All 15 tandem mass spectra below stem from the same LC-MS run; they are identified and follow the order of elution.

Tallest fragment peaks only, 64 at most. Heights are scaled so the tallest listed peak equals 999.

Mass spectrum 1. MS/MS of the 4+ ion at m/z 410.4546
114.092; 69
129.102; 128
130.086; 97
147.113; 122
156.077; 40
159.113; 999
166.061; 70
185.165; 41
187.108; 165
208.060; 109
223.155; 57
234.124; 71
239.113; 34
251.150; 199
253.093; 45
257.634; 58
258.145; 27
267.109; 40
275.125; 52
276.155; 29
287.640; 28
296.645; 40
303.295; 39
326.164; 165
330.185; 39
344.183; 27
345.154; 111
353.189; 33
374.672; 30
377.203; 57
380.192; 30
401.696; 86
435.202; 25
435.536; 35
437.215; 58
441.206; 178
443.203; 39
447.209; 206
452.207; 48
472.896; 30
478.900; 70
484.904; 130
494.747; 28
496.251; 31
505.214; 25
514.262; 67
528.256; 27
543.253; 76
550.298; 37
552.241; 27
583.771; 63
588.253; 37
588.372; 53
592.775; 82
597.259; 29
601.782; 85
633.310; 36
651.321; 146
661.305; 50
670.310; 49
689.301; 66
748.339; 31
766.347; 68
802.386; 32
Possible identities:
  DIVWEPPVEPDNTK - 90%
Matched intensity: 12%; Bond coverage: 5 of 13; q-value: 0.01
Marked peaks: y1-H2O (129.10) | y1-NH3 (130.09) | y1 (147.11) | y4++ (239.11) | y5++ (287.64) | y7++ (401.70) | b4-H2O (496.25) | b4 (514.26) | y7 (802.39)

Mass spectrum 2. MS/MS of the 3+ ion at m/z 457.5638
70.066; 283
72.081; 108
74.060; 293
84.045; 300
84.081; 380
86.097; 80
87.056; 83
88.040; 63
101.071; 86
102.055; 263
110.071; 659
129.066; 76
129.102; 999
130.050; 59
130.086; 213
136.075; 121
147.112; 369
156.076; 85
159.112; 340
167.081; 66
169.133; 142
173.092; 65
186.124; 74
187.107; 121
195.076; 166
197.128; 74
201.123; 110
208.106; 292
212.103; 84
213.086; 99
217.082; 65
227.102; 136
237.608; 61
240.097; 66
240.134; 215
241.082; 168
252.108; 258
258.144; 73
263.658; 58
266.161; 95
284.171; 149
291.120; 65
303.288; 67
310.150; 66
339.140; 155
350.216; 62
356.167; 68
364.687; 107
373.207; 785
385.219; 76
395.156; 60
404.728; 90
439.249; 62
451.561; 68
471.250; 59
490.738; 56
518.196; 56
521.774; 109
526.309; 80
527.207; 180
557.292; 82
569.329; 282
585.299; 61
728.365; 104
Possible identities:
  QEATDEKPVPEK - 99%
Matched intensity: 53%; Bond coverage: 6 of 11; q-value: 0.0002
Marked peaks: Imm-P (70.07) | Imm-V (72.08) | y1++ (74.06) | Imm-E-H2O (84.05) | Imm-K-NH3 (84.08) | Imm-D (88.04) | a1 (101.07) | Imm-E (102.06) | y1-H2O (129.10) | y1-NH3 (130.09) | y1 (147.11) | y3++ (187.11) | b2-H2O (240.10) | b2-NH3 (241.08) | y2-H2O (258.14) | y3 (373.21) | y7-H2O++ (404.73) | prec-H2O+++ (451.56) | y8++ (471.25) | b9-H2O++ (490.74) | y9++ (521.77) | b5-H2O (527.21) | y10++ (557.29) | y5 (569.33)

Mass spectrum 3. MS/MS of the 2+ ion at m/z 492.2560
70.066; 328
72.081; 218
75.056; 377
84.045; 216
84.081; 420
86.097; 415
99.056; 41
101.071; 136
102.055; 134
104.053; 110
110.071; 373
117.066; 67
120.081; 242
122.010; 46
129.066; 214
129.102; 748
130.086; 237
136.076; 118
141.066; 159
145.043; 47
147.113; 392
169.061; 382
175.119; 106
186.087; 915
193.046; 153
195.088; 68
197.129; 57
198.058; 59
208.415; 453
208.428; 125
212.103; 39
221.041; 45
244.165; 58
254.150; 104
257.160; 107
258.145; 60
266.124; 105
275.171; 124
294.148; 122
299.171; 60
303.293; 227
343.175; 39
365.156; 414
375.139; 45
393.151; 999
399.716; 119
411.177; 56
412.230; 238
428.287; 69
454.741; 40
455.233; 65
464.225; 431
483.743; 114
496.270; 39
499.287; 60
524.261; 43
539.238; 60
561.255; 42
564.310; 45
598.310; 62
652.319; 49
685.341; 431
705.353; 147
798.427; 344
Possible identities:
  GQLSWHQK - 99%
Matched intensity: 50%; Bond coverage: 6 of 7; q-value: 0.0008
Marked peaks: Imm-Q-NH3 (84.05) | Imm-K-NH3 (84.08) | Imm-L/I (86.10) | Imm-Q (101.07) | Imm-H (110.07) | y1-H2O (129.10) | y1-NH3 (130.09) | y1 (147.11) | b2-NH3 (169.06) | b2 (186.09) | y2-H2O (257.16) | y2-NH3 (258.15) | y2 (275.17) | b3 (299.17) | y5++ (343.18) | y6++ (399.72) | internal SWH (411.18) | y3 (412.23) | y7-H2O++ (454.74) | y7-NH3++ (455.23) | prec-NH3++ (483.74) | internal LSWH (524.26) | internal SWHQ (539.24) | y4 (598.31) | y5 (685.34) | y6 (798.43)

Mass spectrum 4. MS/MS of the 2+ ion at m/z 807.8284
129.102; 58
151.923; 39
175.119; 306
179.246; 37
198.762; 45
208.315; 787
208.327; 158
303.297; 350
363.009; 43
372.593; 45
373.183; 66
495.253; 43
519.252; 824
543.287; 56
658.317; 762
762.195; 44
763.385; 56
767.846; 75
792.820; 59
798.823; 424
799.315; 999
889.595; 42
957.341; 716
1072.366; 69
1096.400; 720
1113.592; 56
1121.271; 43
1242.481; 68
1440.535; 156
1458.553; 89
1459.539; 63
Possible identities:
  RSEAVDSC(mmts)SDSQER - 90%
Matched intensity: 72%; Bond coverage: 6 of 13; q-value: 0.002
Marked peaks: y1 (175.12) | b3 (373.18) | y4 (519.25) | b5 (543.29) | b6 (658.32) | prec-H2O++ (798.82) | prec-NH3++ (799.32) | y8 (957.34) | y9 (1072.37) | b10 (1096.40) | y11 (1242.48) | b13 (1440.54) | y13 (1458.55)

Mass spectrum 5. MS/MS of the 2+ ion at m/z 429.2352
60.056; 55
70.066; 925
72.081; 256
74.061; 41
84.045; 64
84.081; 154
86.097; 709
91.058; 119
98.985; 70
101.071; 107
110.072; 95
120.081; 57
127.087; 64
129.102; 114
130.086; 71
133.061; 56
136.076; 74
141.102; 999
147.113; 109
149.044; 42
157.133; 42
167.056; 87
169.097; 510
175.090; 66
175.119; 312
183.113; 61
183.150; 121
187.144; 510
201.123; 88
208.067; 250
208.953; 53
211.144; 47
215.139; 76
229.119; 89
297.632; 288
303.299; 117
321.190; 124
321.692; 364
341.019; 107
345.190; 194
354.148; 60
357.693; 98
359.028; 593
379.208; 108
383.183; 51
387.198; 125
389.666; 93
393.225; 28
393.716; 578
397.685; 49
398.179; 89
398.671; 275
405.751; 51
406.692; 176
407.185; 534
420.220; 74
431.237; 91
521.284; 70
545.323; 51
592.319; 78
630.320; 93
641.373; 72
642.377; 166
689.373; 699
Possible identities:
  APPAQAFR - 99%
Matched intensity: 39%; Bond coverage: 6 of 7; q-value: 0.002
Marked peaks: Imm-P (70.07) | Imm-Q-NH3 (84.05) | Imm-Q (101.07) | Imm-F (120.08) | a2 (141.10) | b2 (169.10) | y1 (175.12) | y6++ (345.19) | y3 (393.23) | y7++ (393.72) | y4 (521.28) | y5 (592.32) | y6 (689.37)

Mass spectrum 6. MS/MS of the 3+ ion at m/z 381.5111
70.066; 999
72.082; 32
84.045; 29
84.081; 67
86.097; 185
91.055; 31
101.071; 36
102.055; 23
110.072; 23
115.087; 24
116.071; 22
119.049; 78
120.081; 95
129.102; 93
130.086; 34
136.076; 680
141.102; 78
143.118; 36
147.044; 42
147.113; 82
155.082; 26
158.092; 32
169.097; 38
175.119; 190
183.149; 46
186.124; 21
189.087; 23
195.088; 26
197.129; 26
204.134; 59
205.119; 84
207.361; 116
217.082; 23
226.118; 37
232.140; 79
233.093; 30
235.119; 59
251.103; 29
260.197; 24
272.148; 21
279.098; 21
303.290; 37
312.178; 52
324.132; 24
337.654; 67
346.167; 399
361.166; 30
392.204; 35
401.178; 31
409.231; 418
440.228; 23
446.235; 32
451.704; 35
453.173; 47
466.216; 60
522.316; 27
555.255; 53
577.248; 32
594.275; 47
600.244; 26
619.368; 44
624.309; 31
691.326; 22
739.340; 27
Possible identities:
  GHEEFPVDGR - 98%
Matched intensity: 33%; Bond coverage: 7 of 9; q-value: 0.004
Marked peaks: Imm-P (70.07) | Imm-V (72.08) | Imm-E-H2O (84.05) | Imm-E (102.06) | Imm-H (110.07) | Imm-F (120.08) | y1-NH3 (158.09) | y1 (175.12) | b2 (195.09) | y2 (232.14) | y5++ (272.15) | b3 (324.13) | y4 (446.24) | b4 (453.17) | y8-NH3++ (466.22) | b5 (600.24)

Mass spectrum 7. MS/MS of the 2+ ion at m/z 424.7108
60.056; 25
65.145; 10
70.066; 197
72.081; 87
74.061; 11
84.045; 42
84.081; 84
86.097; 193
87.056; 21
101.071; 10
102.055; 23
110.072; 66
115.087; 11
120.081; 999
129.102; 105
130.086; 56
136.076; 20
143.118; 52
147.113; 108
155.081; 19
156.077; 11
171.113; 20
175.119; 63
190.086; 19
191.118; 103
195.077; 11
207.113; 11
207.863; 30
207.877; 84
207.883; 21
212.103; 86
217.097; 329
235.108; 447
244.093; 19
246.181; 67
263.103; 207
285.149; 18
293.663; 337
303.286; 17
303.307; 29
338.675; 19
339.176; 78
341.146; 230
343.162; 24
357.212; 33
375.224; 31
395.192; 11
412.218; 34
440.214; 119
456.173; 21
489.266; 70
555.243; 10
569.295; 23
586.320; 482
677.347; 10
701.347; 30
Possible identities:
  FDPNEVK - 99%
Matched intensity: 75%; Bond coverage: 6 of 6; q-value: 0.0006
Marked peaks: Imm-P (70.07) | Imm-V (72.08) | Imm-E-H2O (84.05) | Imm-K-NH3 (84.08) | Imm-N (87.06) | Imm-E (102.06) | Imm-F (120.08) | y1-H2O (129.10) | y1-NH3 (130.09) | y1 (147.11) | internal PN (212.10) | a2 (235.11) | internal NE (244.09) | y2 (246.18) | b2 (263.10) | y5-NH3++ (285.15) | y5++ (293.66) | internal PNE (341.15) | internal NEV (343.16) | y3-H2O (357.21) | y3 (375.22) | internal PNEV (440.21) | internal DPNE (456.17) | y4 (489.27) | y5-NH3 (569.30) | y5 (586.32) | y6 (701.35)

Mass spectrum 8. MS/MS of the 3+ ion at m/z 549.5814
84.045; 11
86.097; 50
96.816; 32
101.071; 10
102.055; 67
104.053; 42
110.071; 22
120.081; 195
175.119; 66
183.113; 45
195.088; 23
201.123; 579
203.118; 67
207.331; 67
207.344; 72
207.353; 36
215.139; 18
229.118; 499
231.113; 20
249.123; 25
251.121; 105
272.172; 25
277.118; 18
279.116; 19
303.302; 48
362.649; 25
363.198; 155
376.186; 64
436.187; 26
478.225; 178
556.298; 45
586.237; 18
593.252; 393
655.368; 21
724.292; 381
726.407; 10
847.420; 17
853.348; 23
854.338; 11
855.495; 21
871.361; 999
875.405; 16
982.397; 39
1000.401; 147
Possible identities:
  GHYNNVSC(mmts)AVFHPR - 90%
Matched intensity: 9%; Bond coverage: 8 of 13; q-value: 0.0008
Marked peaks: Imm-H (110.07) | Imm-F (120.08) | y1 (175.12) | b2 (195.09) | y2 (272.17) | y4 (556.30) | b5 (586.24) | y5 (655.37) | y6 (726.41) | y7 (875.41)
Another precursor seems to contribute: VEFMDDTSR [z=2] - b2 (229.12) | y3 (363.20) | b3 (376.19) | y4 (478.23) | y5 (593.25) | y6 (724.29) | y7 (871.36) | y8 (1000.40)

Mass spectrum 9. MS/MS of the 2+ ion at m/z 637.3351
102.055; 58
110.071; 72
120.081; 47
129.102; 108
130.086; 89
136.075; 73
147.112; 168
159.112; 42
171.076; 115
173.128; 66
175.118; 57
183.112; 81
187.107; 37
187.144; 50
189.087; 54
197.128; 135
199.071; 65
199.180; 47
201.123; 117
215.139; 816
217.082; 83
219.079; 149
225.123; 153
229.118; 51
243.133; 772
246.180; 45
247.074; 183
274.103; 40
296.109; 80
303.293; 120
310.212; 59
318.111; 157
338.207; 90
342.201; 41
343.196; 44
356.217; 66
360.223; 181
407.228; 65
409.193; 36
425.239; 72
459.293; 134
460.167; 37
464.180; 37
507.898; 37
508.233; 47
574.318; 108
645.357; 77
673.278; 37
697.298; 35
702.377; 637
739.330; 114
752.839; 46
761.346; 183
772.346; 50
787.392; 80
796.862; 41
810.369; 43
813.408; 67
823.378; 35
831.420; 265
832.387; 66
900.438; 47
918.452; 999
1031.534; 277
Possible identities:
  ELISEGADVNVK - 99%
Matched intensity: 70%; Bond coverage: 10 of 11; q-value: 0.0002
Marked peaks: a1 (102.06) | y1-H2O (129.10) | y1-NH3 (130.09) | y1 (147.11) | internal IS-CO (173.13) | internal IS-H2O (183.11) | internal SE-CO (189.09) | internal SE-H2O (199.07) | internal IS (201.12) | a2 (215.14) | internal SE (217.08) | b2-H2O (225.12) | b2 (243.13) | y2 (246.18) | internal SEG (274.10) | b3-H2O (338.21) | y3-NH3 (343.20) | b3 (356.22) | y3 (360.22) | b4-H2O (425.24) | y4 (459.29) | y5 (574.32) | y6 (645.36) | y7 (702.38) | y8-H2O (813.41) | y8 (831.42) | y9-H2O (900.44) | y9 (918.45) | y10 (1031.53)

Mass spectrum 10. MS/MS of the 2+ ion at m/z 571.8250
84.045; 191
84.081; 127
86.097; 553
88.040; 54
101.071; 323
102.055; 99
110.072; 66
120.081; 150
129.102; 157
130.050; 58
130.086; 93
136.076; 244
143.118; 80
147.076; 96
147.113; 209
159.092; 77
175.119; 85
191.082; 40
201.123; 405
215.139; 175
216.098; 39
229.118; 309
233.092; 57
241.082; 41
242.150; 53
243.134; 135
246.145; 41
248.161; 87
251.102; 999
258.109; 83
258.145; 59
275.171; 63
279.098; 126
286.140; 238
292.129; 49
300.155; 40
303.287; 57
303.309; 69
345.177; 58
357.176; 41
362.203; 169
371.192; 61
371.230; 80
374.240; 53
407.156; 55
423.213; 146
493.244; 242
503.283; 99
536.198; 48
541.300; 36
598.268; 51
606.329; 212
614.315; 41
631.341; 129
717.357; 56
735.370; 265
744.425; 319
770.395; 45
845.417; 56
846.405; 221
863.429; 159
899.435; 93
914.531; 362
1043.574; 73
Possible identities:
  VEGILQEVQK - 99%
Matched intensity: 45%; Bond coverage: 9 of 9; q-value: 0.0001
Marked peaks: Imm-E-H2O (84.05) | Imm-K-NH3 (84.08) | Imm-L/I (86.10) | Imm-Q (101.07) | Imm-E (102.06) | y1-H2O (129.10) | y1-NH3 (130.09) | y1 (147.11) | a2 (201.12) | b2 (229.12) | a3 (258.15) | y2 (275.17) | b3 (286.14) | internal EGI (300.16) | internal QEV (357.18) | internal LQE (371.19) | y3 (374.24) | y4 (503.28) | y5-NH3 (614.32) | y5 (631.34) | y6 (744.43) | y8 (914.53) | y9 (1043.57)
Another precursor seems to contribute: DYQELMNTK [z=2] - y2 (248.16) | b2 (279.10) | y3 (362.20) | b3 (407.16) | y4 (493.24) | b4 (536.20) | y5 (606.33) | y6 (735.37) | y7 (863.43)

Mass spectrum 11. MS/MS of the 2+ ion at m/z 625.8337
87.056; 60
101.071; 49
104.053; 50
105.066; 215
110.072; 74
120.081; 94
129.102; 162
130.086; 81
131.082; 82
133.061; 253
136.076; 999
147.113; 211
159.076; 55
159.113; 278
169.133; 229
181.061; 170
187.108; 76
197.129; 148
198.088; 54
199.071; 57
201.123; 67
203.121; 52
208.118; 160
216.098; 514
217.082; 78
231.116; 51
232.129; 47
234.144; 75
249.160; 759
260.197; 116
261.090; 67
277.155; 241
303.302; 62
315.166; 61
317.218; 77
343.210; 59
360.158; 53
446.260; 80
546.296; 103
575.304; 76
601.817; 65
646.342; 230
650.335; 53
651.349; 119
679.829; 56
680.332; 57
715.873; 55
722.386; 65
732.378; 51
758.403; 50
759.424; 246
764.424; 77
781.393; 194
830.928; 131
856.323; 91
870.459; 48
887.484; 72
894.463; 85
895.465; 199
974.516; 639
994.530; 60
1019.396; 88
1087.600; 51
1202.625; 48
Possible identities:
  YLSQLAEEGLK - 99%
Matched intensity: 53%; Bond coverage: 10 of 10; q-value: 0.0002
Marked peaks: Imm-Q (101.07) | y1-H2O (129.10) | y1-NH3 (130.09) | Imm-Y (136.08) | y1 (147.11) | internal SQ-H2O (198.09) | internal LS (201.12) | internal SQ (216.10) | a2 (249.16) | y2 (260.20) | b2 (277.16) | y3 (317.22) | y4 (446.26) | y5 (575.30) | y6 (646.34) | y7 (759.42) | y8-NH3 (870.46) | y8 (887.48) | y9 (974.52) | y10 (1087.60)

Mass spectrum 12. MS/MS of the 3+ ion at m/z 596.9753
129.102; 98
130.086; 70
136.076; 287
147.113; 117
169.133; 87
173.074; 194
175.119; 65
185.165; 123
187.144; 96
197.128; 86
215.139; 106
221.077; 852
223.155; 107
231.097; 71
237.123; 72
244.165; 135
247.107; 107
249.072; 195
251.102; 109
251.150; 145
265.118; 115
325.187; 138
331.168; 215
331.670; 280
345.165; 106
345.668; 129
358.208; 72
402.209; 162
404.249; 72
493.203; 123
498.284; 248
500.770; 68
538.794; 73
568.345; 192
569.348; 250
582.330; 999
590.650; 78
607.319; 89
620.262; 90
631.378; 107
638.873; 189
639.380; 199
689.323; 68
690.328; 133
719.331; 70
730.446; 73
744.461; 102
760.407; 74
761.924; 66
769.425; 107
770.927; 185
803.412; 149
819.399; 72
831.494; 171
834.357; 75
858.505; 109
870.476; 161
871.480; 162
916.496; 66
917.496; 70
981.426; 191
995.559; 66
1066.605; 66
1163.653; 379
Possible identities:
  C(mmts)VYTIPAHQNLVTGVK - 99%
Matched intensity: 50%; Bond coverage: 9 of 15; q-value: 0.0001
Marked peaks: y1-H2O (129.10) | y1-NH3 (130.09) | Imm-Y (136.08) | y1 (147.11) | internal TI-CO (187.14) | internal TI-H2O (197.13) | internal TI (215.14) | a2 (221.08) | internal YT-CO (237.12) | internal YT-H2O (247.11) | b2 (249.07) | internal YT (265.12) | y4 (404.25) | y9++ (498.28) | y11++ (582.33) | y12++ (638.87) | y12++ 13C (639.38) | y7 (730.45) | y14-H2O++ (761.92) | y14++ (770.93) | y8 (858.51) | y9 (995.56) | y10 (1066.61) | y11 (1163.65)

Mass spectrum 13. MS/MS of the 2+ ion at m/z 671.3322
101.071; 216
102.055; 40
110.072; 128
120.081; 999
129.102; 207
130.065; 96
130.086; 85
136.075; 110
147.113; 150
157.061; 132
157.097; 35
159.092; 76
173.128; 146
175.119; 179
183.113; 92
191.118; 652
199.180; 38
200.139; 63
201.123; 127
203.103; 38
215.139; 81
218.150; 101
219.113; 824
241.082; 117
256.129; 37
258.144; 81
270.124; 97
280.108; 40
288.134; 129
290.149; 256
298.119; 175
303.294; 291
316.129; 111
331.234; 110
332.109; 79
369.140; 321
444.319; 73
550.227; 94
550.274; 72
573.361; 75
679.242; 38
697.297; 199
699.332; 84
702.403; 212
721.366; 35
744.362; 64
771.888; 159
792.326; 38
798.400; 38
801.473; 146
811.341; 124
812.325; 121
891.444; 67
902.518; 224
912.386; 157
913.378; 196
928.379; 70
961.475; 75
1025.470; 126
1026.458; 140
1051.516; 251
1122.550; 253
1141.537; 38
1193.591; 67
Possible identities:
  FAAC(mmts)TVEEILAK with an M+1 precursor - 90%
Matched intensity: 51%; Bond coverage: 11 of 11
Marked peaks: Imm-E (102.06) | Imm-F (120.08) | y1-H2O (129.10) | y1-NH3 (130.09) | y1 (147.11) | a2 (191.12) | y2-H2O (200.14) | y2-NH3 (201.12) | y2 (218.15) | b2 (219.11) | b3 (290.15) | y3 (331.23) | y4 (444.32) | y5 (573.36) | y6 (702.40) | y7 (801.47) | y8 (902.52) | y9 (1051.52) | y10 (1122.55) | y11 (1193.59)

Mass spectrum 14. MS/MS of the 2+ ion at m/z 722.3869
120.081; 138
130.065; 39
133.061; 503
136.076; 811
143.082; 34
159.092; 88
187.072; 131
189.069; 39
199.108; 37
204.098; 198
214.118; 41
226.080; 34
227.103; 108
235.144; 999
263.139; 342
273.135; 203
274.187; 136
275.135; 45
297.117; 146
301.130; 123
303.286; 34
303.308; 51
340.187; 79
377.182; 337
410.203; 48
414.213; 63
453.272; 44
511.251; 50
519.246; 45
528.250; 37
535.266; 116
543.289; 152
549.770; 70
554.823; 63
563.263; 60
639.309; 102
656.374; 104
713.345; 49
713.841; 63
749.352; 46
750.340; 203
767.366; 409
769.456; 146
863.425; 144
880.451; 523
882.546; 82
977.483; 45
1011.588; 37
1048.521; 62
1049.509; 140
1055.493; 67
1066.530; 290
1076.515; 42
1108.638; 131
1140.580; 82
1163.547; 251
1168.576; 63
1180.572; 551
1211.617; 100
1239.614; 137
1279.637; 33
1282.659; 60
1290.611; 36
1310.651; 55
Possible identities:
  MGFPEIILPGDVR - 90%
Matched intensity: 11%; Bond coverage: 8 of 12; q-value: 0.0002
Marked peaks: Imm-F (120.08) | b2 (189.07) | y2 (274.19) | y5 (543.29) | y10++ (554.82) | y6 (656.37) | y7 (769.46) | y8 (882.55) | y9 (1011.59) | y10 (1108.64)

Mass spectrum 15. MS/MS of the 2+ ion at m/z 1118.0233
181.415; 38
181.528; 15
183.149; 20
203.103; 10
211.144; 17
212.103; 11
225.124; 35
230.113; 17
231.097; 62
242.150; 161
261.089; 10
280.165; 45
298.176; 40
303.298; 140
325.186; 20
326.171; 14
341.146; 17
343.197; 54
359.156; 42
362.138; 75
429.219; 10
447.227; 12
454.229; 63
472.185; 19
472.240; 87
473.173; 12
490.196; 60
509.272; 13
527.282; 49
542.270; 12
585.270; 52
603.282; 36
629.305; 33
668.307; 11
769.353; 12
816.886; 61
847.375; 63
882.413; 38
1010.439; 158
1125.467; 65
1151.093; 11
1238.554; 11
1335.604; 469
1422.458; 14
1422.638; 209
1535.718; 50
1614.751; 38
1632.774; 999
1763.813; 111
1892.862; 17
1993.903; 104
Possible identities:
  IQTEMPLSPIDYSMSGFYR - 99%
Matched intensity: 91%; Bond coverage: 13 of 18; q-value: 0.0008
Marked peaks: internal PL-CO (183.15) | internal TE-CO (203.10) | internal PL (211.14) | internal QT-H2O (212.10) | b2-NH3 (225.12) | internal QT (230.11) | internal TE (231.10) | b2 (242.15) | internal EM (261.09) | internal PLS-H2O (280.17) | internal PLS (298.18) | b3-H2O (325.19) | b3-NH3 (326.17) | internal QTE-H2O (341.15) | b3 (343.20) | internal QTE (359.16) | internal TEM (362.14) | internal MPLS (429.22) | b4-H2O (454.23) | b4 (472.24) | internal QTEM (490.20) | y4 (542.27) | b5-H2O (585.27) | b5 (603.28) | y5 (629.31) | y11++ (668.31) | y14++ (816.89) | y7 (847.38) | y15++ (882.41) | y8 (1010.44) | y9 (1125.47) | y10 (1238.55) | y11 (1335.60) | y12 (1422.64) | y13 (1535.72) | y14-H2O (1614.75) | y14 (1632.77) | y15 (1763.81) | y16 (1892.86) | y17 (1993.90)

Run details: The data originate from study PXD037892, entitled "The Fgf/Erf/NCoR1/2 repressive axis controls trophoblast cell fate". The sample was sourced from Mus musculus. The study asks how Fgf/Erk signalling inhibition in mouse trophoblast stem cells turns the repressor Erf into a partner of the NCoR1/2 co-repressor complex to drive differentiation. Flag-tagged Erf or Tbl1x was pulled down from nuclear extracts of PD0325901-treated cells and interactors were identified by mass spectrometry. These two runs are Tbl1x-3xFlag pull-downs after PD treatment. The proteins underwent trypsin digestion. Fragmentation method: HCD.